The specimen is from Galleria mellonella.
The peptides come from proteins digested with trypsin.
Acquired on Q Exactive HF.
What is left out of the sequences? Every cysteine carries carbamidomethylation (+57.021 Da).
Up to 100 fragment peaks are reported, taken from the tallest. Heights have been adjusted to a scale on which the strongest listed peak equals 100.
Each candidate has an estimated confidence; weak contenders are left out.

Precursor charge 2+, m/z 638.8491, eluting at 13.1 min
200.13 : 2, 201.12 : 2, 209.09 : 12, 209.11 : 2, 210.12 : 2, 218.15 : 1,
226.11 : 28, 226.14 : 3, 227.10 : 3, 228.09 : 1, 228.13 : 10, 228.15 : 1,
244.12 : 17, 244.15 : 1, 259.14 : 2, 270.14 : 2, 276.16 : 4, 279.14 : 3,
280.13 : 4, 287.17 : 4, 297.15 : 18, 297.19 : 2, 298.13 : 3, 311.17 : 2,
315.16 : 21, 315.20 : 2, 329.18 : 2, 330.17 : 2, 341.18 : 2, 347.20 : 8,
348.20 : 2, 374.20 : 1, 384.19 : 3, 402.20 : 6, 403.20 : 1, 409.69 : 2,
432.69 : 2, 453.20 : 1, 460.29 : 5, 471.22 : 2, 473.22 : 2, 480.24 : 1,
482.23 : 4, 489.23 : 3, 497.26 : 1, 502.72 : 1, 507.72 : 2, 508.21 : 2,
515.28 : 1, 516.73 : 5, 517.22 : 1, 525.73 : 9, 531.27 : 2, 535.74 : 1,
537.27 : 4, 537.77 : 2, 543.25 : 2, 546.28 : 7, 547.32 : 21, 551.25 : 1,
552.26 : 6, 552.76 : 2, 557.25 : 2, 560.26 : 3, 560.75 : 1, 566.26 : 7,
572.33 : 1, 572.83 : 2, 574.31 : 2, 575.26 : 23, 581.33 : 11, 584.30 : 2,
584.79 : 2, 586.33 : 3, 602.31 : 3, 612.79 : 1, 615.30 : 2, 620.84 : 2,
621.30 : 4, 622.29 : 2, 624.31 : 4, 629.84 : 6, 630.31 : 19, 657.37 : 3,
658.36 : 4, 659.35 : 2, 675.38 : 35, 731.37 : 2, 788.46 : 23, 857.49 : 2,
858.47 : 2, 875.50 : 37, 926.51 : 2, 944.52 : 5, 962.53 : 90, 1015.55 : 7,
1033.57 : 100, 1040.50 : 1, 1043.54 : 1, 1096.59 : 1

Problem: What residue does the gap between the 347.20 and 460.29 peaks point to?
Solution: It works out to 113.09, which fits leucine or isoleucine (L/I) (residue mass 113.08).

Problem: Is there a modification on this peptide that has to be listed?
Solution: Nope.

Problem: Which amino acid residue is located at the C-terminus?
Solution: Arginine (R)

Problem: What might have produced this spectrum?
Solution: DKASSIQSIATR (99%)

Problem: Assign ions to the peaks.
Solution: 347.20 (y3), 460.29 (y4), 547.32 (y5), 675.38 (y6), 788.46 (y7), 875.50 (y8), 962.53 (y9), 1033.57 (y10), 581.33 (y11++), 402.20 (b4), 489.23 (b5), 602.31 (b6), 657.37 (y6-H2O), 658.36 (y6-NH3), 857.49 (y8-H2O), 858.47 (y8-NH3), 944.52 (y9-H2O), 1015.55 (y10-H2O), 572.33 (y11-H2O++), 384.19 (b4-H2O), 471.22 (b5-H2O), 584.30 (b6-H2O), 629.84 (p-H2O++)

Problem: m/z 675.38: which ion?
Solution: The peak at m/z 675.38 is the ion y6, which here means the last 6 residues (QSIATR), charge 1+.